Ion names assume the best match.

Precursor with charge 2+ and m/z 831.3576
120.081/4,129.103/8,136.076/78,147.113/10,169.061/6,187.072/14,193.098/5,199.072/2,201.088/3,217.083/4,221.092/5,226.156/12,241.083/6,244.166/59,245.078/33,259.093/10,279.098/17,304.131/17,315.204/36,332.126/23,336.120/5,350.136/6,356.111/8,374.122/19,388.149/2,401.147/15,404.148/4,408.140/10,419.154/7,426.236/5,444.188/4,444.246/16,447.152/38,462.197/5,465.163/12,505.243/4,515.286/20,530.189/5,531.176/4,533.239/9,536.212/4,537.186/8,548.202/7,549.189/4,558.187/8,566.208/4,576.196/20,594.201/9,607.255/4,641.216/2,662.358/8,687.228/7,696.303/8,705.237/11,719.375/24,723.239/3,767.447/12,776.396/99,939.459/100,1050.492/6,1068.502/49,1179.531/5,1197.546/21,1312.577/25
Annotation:
y1 +K: 147.113
y2 +P: 244.166
y3 +A: 315.204
y4 +E: 444.246
y5 +A: 515.286
y6 +F: 662.358
y7 +G: 719.375
y8 +G: 776.396
y9 +Y: 939.459
y10 +E: 1068.502
y11 +E: 1197.546
y12 +D: 1312.577
b2 +EG: 187.072
b3 +Y: 350.136
b4 +D: 465.163
b5 +E: 594.201
y1-H2O: 129.103
y2-H2O: 226.156
y4-H2O: 426.236
y10-H2O: 1050.492
y11-H2O: 1179.531
b2-H2O: 169.061
b3-H2O: 332.126
b4-H2O: 447.152
b5-H2O: 576.196
b6-H2O: 705.237
a5: 566.208
int(GY-CO): 193.098
int(AE): 201.088
int(DE-CO): 217.083
int(GY): 221.092
int(EE-H2O): 241.083
int(DE): 245.078
int(EE): 259.093
int(YD): 279.098
int(GYD): 336.120
int(DEE-H2O): 356.111
int(DEE): 374.122
int(YDE): 408.140
int(YDEE): 537.186
F immonium: 120.081
Y immonium: 136.076
Candidate sequences:
1. EGYDEEYGGFAEAPK [confident]
Modifications: none; Calculated monoisotopic mass: 1660.6893 Da; Mass error: +6.8 ppm; Share of listed intensity explained: 86%; From protein: Spermatogenesis-associated protein 20 (SPATA20, Q8TB22); Organism: Homo sapiens

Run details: The sample is from Homo sapiens. Fragmentation | HCD.